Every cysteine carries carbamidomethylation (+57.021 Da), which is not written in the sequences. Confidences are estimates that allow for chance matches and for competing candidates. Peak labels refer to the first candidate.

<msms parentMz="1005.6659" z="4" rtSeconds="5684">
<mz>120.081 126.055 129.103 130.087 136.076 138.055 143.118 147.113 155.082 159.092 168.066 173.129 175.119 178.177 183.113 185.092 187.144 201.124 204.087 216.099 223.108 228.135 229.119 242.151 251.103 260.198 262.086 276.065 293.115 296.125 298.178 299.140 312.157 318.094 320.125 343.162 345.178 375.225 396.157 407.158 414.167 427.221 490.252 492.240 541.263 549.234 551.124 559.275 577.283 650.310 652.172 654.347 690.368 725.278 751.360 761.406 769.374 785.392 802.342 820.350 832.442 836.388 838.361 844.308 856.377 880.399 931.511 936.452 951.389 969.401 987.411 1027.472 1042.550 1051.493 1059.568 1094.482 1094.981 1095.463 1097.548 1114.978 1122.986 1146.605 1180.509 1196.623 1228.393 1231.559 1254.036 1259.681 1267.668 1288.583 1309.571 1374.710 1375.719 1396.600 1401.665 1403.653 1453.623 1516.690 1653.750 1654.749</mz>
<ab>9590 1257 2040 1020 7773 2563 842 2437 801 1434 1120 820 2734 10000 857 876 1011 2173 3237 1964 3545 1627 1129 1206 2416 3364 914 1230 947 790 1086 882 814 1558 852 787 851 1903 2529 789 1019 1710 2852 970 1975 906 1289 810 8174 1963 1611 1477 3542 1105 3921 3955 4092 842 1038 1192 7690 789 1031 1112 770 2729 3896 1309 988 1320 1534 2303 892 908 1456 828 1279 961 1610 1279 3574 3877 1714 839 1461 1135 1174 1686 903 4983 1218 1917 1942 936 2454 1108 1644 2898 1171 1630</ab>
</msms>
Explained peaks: 120.081 imm F; 136.076 imm Y; 159.092 imm W; 175.119 y_1; 223.108 a_2; 228.135 int(IGG); 251.103 b_2; 320.125 int(FDG); 343.162 int(DIGG); 396.157 b_3-H2O; 414.167 b_3; 492.240 y_3; 551.124 int(CDCD); 650.310 y_5; 751.360 y_6; 880.399 y_7; 1027.472 y_8; 1094.482 y_18^2; 1094.981 y_18^2 13C; 1122.986 y_19^2; 1180.509 y_20^2; 1228.393 b_9; 1231.559 y_10; 1254.036 y_21^2; 1288.583 y_11; 1401.665 y_12; 1516.690 y_13; 1653.750 y_14; 1654.749 y_14 13C
Leading candidate: YSYYTCDCDLTAFDGPYCNHDIGGFFETGTWMR
Probability: 99%
Close rivals: none
Monoisotopic mass: 4018.6008 Da | Intensity explained: 36% | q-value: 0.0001 | Protein: Contactin-associated protein 1 (Cntnap1, O54991) | Location: 979-1011 | Protein's organism: Mus musculus | Measured neutral mass: 4018.634 Da

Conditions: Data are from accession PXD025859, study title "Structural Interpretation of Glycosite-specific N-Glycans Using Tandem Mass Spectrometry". Experimental condition: organism: Mus musculus; material: brain; treatment: untreated; extract: MAX glycopeptide enrichment. Protease for the digest: trypsin. MS/MS on Orbitrap Fusion Lumos, fragmentation by HCD.